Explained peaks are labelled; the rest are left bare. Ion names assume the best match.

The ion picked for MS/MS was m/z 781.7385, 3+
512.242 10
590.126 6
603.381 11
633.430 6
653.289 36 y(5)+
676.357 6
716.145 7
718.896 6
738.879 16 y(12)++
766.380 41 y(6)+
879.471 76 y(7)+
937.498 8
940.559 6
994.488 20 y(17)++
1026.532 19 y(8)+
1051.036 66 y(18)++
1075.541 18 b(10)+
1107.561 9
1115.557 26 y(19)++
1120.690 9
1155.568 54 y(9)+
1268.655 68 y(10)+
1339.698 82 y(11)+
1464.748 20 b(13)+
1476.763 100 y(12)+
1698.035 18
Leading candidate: LEIDDPAIHAIEFLIFDESR
ID confidence: confident, 99%
Mods: none; Elemental formula: C107H163N25O34; Precursor error: +6.1 ppm; Backbone bonds with an ion: 11 of 19; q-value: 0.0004; Order taken from the database: D4-I8, F16-R20

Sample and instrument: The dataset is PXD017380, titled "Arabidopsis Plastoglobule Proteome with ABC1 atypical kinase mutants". Sample species: Arabidopsis thaliana. The sample: strain: Col-0; time: 2.5 weeks growth; medium: soil, 16 hour photoperiod. Protease: trypsin. MS/MS acquired on Q Exactive.